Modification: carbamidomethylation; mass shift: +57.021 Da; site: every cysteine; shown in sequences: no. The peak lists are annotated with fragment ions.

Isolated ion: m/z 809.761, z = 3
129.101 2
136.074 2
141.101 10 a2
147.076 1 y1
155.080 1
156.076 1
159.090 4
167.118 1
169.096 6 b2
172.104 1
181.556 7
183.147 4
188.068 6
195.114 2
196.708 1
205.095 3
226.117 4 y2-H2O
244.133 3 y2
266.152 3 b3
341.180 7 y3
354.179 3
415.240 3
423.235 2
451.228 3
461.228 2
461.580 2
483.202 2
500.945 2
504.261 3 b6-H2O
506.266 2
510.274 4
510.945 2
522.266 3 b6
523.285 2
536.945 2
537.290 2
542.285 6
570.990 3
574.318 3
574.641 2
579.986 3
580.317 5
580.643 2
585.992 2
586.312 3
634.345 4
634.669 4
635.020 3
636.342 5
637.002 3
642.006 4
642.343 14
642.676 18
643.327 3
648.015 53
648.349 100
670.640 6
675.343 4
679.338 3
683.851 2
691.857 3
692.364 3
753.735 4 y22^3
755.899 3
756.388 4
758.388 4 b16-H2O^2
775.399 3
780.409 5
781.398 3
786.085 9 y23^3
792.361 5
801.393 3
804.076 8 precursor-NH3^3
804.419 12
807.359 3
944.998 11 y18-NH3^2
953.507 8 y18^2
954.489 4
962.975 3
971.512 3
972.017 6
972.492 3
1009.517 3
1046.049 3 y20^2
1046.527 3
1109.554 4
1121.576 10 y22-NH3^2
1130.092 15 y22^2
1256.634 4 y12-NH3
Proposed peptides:
  APPAGQPQGPPRPPQGGRPSRPPQ (prob. 90%)
Mods: none
Elemental formula: C105H167N37O30
Calculated monoisotopic mass: 2426.2680 Da
Intensity explained: 22%
Bond coverage: 8 of 23
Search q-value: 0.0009

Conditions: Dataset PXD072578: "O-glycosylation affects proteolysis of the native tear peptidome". Sampled organism(s): Homo sapiens. Digestion protocol: none (no protease). Fragmentation by HCD; spectra measured on Orbitrap Eclipse.